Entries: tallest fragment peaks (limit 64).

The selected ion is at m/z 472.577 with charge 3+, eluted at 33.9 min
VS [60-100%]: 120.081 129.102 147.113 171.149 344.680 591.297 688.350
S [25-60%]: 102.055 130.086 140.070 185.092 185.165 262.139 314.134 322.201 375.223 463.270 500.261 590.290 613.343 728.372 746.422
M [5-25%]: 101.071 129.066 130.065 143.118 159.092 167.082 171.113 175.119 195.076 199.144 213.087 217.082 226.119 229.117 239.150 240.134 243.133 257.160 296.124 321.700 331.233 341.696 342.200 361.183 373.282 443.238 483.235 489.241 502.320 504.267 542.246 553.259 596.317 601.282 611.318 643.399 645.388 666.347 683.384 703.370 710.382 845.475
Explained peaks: 147.113 y1 +K | 262.139 y2 +D | 375.223 y3 +L | 504.267 y4 +E | 591.297 y5 +S | 688.350 y6 +P | 344.680 y6++ | 257.160 b2 +KQ | 443.238 b3 +W | 500.261 b4 +G | 613.343 b5 +L | 728.372 b6 +D | 129.102 y1-H2O | 130.086 y1-NH3 | 239.150 b2-H2O | 240.134 b2-NH3 | 120.081 b2-H2O++ | 483.235 b4-NH3 | 596.317 b5-NH3 | 143.118 internal GL-CO | 167.082 internal PS-H2O | 171.113 internal GL | 185.092 internal PS | 213.087 internal DP | 217.082 internal SE | 229.117 internal LD | 296.124 internal PSE-H2O | 314.134 internal PSE | 542.246 internal PSELD | 101.071 imm(Q) | 102.055 imm(E) | 159.092 imm(W)
Peptide call: KQWGLDPSELDK
Match confidence: 99%
Not ruled out: none found
Theoretical neutral mass: 1414.7092 Da | Explained intensity: 63% | Backbone bonds with an ion: 10 of 11 | Protein match: UDP-galactopyranose mutase (CCNA_00465, A0A0H3C4Q9) | Species: Caulobacter vibrioides | Observed mass: 1414.709 Da
Looks chimeric with: LERDPVITQADR, charge 3, m/z 471.59; its peaks: 175.119 y1 | 243.133 b2 | 361.183 y3 | 489.241 y4 | 590.290 y5 | 703.370 y6 | 710.382 b6

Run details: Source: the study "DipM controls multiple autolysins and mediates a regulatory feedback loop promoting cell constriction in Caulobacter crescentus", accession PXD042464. organism=Caulobacter vibrioides. Experimental condition: strain: NA1000 derivative; material: cells; extract: anti-FLAG co-immunoprecipitation after formaldehyde crosslinking. Protease used: trypsin. Run on Q Exactive Plus, fragmented with HCD.